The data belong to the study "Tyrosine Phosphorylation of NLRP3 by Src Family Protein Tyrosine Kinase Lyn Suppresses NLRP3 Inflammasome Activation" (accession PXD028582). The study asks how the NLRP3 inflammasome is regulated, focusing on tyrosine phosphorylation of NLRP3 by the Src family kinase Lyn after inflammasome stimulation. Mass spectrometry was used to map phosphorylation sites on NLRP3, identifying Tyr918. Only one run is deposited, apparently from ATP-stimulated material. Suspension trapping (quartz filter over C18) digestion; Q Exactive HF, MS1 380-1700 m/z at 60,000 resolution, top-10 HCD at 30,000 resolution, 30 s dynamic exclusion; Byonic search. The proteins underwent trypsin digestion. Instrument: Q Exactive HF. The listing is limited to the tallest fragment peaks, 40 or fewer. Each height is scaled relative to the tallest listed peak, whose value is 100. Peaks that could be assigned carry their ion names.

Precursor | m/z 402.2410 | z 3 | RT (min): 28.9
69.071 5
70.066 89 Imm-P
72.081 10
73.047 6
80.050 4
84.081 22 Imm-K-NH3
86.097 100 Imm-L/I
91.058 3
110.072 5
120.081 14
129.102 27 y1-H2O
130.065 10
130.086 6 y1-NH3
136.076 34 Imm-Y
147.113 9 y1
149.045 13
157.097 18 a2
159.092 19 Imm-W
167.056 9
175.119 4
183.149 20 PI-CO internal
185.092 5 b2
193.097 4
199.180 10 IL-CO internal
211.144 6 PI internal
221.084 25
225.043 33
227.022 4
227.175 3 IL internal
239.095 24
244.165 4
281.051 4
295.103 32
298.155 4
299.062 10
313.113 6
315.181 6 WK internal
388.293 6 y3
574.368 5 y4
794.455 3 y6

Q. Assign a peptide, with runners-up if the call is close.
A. SPILGYWKIK, 99%